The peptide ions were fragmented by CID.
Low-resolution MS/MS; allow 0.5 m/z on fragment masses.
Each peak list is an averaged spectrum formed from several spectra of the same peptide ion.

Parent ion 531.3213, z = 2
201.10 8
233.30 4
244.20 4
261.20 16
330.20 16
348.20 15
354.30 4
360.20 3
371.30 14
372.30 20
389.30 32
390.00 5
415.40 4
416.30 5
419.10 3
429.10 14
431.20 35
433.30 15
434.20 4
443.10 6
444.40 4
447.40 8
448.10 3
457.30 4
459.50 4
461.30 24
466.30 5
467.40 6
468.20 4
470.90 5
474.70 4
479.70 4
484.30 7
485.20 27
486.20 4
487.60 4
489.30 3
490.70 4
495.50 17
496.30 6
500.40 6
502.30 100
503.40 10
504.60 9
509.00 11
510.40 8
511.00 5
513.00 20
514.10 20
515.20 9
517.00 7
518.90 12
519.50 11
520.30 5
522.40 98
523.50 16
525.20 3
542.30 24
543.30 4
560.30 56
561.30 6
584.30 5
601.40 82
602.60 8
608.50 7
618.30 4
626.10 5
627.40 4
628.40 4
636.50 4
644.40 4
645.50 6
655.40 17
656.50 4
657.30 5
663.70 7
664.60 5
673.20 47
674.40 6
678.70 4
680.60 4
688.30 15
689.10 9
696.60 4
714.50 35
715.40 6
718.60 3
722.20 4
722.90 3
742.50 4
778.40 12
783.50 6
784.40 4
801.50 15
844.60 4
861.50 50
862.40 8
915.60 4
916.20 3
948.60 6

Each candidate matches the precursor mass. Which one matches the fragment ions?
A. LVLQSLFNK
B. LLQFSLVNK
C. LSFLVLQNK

LSFLVLQNK, candidate C. Matched ions (b and y): 6 for A, 9 for B and 16 for C.

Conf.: secure
Explained peaks: 261.20 [y2], 389.30 [y3], 502.30 [y4], 601.40 [y5], 714.50 [y6], 861.50 [y7], 431.20 [y7++], 948.60 [y8], 201.10 [b2], 348.20 [b3], 461.30 [b4], 560.30 [b5], 801.50 [b7], 915.60 [b8], 371.30 [y3-H2O], 330.20 [b3-H2O], 542.30 [b5-H2O], 655.40 [b6-H2O], 783.50 [b7-H2O], 433.30 [a4], 522.40 [prec-H2O++], 503.40 [y4 isotope], 543.30 [b5-H2O isotope], 561.30 [b5 isotope], 602.60 [y5 isotope], 656.50 [b6-H2O isotope], 715.40 [y6 isotope], 862.40 [y7 isotope]